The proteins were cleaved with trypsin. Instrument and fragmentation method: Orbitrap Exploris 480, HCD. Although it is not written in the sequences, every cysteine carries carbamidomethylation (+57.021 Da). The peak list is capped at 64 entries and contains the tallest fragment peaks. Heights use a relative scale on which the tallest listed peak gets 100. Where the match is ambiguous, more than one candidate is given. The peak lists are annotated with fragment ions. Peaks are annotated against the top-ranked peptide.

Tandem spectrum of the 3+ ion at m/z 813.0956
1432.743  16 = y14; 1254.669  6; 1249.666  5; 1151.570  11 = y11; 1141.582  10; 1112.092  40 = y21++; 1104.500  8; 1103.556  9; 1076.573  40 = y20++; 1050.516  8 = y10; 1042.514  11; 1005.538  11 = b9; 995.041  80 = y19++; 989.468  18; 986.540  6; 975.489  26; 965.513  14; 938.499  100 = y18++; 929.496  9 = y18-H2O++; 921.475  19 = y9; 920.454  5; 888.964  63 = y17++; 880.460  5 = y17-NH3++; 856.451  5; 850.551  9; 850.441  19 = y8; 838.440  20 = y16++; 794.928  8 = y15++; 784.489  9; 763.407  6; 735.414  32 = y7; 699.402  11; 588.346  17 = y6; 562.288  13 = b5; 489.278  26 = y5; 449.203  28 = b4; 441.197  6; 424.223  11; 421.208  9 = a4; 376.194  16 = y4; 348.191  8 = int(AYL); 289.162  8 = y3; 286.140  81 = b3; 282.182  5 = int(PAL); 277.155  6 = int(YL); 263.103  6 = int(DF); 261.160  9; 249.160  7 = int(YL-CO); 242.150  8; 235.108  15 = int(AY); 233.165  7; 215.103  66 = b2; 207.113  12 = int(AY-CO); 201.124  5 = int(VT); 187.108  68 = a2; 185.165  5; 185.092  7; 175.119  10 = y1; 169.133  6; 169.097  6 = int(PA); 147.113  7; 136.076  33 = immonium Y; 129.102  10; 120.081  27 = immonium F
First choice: DVAYLVTSRPALTEADFVISGGR [near certain]
Chemical formula: C108H173N29O35; Precursor error: +0.0 ppm; Explained intensity: 81%; Bonds covered: 18 of 22; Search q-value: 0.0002; Observed mass: 2436.265 Da; Order not fixed by the main ion series: D1-V2, P10-L12